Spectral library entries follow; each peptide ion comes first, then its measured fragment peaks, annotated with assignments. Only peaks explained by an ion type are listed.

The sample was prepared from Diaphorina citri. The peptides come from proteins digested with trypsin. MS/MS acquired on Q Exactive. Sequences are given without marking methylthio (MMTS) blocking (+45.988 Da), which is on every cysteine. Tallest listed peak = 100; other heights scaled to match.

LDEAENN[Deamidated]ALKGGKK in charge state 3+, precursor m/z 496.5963
129.102; 100 [y1-H2O]
130.087; 37 [y1-NH3]
147.113; 31 [y1]
173.092; 31 [internal EA-CO]
183.076; 17 [internal EA-H2O]
201.087; 25 [internal EA]
201.124; 57 [a2]
217.082; 27 [internal DE-CO]
229.118; 54 [b2]
245.076; 49 [internal DE]
275.209; 9 [y2]
316.113; 17 [internal DEA]
389.252; 31 [y4]
465.774; 11 [y9++]
521.788; 13 [y10-NH3++]
530.296; 24 [y10++]
565.812; 27 [y11++]
621.329; 23 [y12-H2O++]
630.331; 22 [y12++]
630.426; 10 [y6]
687.844; 39 [y13++]
701.468; 20 [y7]
816.498; 13 [y8]
930.535; 29 [y9]
1059.576; 16 [y10]
Certainty: 90%
Also possible: LDEAEN[Deamidated]NALKGGKK (confidence 5%)

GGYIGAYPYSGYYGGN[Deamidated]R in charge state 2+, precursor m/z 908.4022
136.075; 50 [imm Y]
175.118; 14 [y1]
242.149; 4 [internal IGA]
272.135; 5 [y2-H2O]
278.113; 25 [b3]
404.189; 6 [y4]
491.262; 16 [a6]
519.255; 10 [b6]
567.254; 7 [y5]
567.748; 3 [y10++]
568.247; 4 [y10++ isotope]
664.309; 6 [b7-H2O]
787.342; 5 [y7]
874.368; 9 [y8]
1116.479; 4 [y10-H2O]
1134.485; 100 [y10]
1297.550; 23 [y11]
1368.584; 6 [y12]
1369.577; 7 [y12 isotope]
1425.612; 31 [y13]
Certainty: 95%